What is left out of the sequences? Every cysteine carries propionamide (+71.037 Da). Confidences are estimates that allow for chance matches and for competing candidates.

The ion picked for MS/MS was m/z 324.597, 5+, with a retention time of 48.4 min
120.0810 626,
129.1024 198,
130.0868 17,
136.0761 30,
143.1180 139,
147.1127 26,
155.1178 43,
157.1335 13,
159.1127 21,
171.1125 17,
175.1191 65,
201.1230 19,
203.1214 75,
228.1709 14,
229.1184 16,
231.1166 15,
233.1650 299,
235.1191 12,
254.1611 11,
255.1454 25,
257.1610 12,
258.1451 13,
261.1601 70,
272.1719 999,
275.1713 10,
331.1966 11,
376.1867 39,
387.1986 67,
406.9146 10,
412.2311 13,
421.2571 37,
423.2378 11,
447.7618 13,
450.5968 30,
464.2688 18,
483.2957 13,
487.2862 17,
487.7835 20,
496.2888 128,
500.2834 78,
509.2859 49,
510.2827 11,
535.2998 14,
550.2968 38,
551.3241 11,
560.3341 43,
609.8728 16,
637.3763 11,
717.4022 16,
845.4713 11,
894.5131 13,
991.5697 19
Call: GLVMVKPGSIKPHQK [high, 99%]
Calculated monoisotopic mass: 1617.9389 Da
Share of listed intensity explained: 27%
Cleavages seen: 11 of 14
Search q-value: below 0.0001
Source protein: Elongation factor Tu, mitochondrial (TUFM, P49411)
Location: 340-354
Ion assignments: y1 (147.11), y2 (275.17), y3 (412.23), y4 (509.29), y4^2 (255.15), y5 (637.38), y8 (894.51), y8^2 (447.76), y9 (991.57), y9^2 (496.29), y9^3 (331.20), y10^2 (560.33), y11^2 (609.87), y11^3 (406.91), y12^3 (450.60), b2 (171.11), b5 (500.28), y1-H2O (129.10), y1-NH3 (130.09), y2-H2O (257.16), y2-NH3 (258.15), y9-H2O^2 (487.29), y9-NH3^2 (487.78), y10-H2O^2 (551.32), a2 (143.12), PGSIK internal (483.30)

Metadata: Sample source (organism): Homo sapiens. The enzyme used for digestion was trypsin. Fragmentation by HCD; spectra measured on Q Exactive HF.